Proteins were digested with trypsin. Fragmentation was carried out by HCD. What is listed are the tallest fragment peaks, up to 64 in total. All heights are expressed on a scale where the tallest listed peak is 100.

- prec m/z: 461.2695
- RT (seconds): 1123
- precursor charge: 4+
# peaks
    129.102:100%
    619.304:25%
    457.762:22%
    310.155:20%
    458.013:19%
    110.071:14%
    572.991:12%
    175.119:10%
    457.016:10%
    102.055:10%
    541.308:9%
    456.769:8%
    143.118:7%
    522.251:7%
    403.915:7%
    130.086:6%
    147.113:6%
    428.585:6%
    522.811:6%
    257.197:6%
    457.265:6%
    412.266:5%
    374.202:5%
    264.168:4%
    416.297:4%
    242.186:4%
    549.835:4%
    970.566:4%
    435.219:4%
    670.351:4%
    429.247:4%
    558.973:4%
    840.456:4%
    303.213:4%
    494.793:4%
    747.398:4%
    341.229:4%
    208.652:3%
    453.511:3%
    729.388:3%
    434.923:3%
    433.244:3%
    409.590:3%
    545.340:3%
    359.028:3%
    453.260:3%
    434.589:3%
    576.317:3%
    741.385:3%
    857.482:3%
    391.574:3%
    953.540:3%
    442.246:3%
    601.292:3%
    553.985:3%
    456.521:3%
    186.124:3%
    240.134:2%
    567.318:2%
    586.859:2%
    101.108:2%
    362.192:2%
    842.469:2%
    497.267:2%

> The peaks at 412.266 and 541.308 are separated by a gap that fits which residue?
Delta = 129.042; match: glutamate (E) (residue mass 129.043).

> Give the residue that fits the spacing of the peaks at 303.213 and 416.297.
It works out to 113.084, which fits leucine or isoleucine (L/I) (residue mass 113.084).

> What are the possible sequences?
  RIAAEEKKKQDELKR, probability 99%

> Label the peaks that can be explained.
  101.108 Imm-K
  102.055 Imm-E
  175.119 y1+
  208.652 y3++
  264.168 y4-H2O++
  303.213 y2+
  341.229 b3+
  391.574 y9+++
  412.266 b4+
  416.297 y3+
  433.244 b11+++
  434.589 y10+++
  434.923 y10+++ isotope
  456.769 p-H2O++++
  457.016 p-NH3++++
  457.265 p-NH3++++ isotope
  522.811 y8++
  541.308 b5+
  545.340 y4+
  586.859 y9++
  670.351 b6+

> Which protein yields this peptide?
ATP synthase F(0) complex subunit e, mitochondrial (ATP5ME, P56385), residues 42 to 56.

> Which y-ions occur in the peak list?
y1, y2, y3, y4, y8, y9 and y10.

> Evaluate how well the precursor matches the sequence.
From the calculated m/z, 461.2693, an error of +0.3 ppm follows.